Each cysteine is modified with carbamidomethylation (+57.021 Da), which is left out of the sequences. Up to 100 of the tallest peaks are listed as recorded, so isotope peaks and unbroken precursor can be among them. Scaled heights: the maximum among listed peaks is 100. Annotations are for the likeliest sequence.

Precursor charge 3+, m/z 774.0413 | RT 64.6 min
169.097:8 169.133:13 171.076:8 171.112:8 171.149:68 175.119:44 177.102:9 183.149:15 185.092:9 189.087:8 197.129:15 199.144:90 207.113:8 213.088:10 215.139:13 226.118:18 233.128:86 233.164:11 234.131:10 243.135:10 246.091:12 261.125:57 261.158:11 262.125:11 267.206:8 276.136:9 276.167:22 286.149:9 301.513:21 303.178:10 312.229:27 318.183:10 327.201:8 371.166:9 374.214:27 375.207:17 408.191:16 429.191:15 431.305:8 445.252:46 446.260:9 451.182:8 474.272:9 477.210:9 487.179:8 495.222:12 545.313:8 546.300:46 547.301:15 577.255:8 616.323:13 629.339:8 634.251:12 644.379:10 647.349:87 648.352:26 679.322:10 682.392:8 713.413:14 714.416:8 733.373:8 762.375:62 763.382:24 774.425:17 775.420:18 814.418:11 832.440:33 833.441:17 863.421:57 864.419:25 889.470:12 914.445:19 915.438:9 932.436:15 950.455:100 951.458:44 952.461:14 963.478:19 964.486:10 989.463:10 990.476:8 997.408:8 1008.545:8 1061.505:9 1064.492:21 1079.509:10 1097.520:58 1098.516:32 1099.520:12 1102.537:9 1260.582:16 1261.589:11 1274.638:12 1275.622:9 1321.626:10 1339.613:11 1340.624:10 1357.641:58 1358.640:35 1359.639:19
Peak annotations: 175.119 -> y1 +R, 303.178 -> y2 +Q, 374.214 -> y3 +A, 445.252 -> y4 +A, 546.300 -> y5 +T, 647.349 -> y6 +T, 762.375 -> y7 +D, 863.421 -> y8 +T, 950.455 -> y9 +S, 1097.520 -> y10 +F, 1260.582 -> y11 +Y, 1357.641 -> y12 +P, 679.322 -> y12^2+, 199.144 -> b2 +VV, 312.229 -> b3 +I, 644.379 -> b7, 832.440 -> b9 +MG, 963.478 -> b10 +M, 286.149 -> y2-17, 629.339 -> y6-18, 932.436 -> y9-18, 1079.509 -> y10-18, 171.149 -> a2, 171.076 -> internal ST-18, 189.087 -> internal ST, 233.128 -> internal PY-28, 233.164 -> internal IF-28, 246.091 -> internal GMG, 261.125 -> internal PY, 261.158 -> internal IF, 276.136 -> internal FGA, 318.183 -> internal IFG, 408.191 -> internal PYF, 451.182 -> internal FSTD, 495.222 -> internal PYFS, 234.131 -> internal PY-28 13C, 446.260 -> y4 13C, 547.301 -> y5 13C, 648.352 -> y6 13C, 763.382 -> y7 13C, 833.441 -> b9 13C, 864.419 -> y8 13C, 951.458 -> y9 13C, 952.461 -> y9 13C2, 964.486 -> b10 13C, 1098.516 -> y10 13C, 1099.520 -> y10 13C2, 1261.589 -> y11 13C, 1358.640 -> y12 13C, 1359.639 -> y12 13C2
Peptide candidates:
  VVIFGAGMGMPYFSTDTTAAQR (confident, 99%)
Modified residues: none
Precursor mass error: -0.3 ppm
Share of listed intensity explained: 72%
Species: Streptomyces peucetius
Residues the ladder does not order: F4-G7, M8-G9

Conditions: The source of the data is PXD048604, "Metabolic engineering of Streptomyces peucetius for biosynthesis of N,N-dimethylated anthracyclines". The origin of the sample is Streptomyces peucetius subsp. caesius. The enzyme used for digestion was trypsin. Spectra from Q Exactive HF, fragmentation method HCD.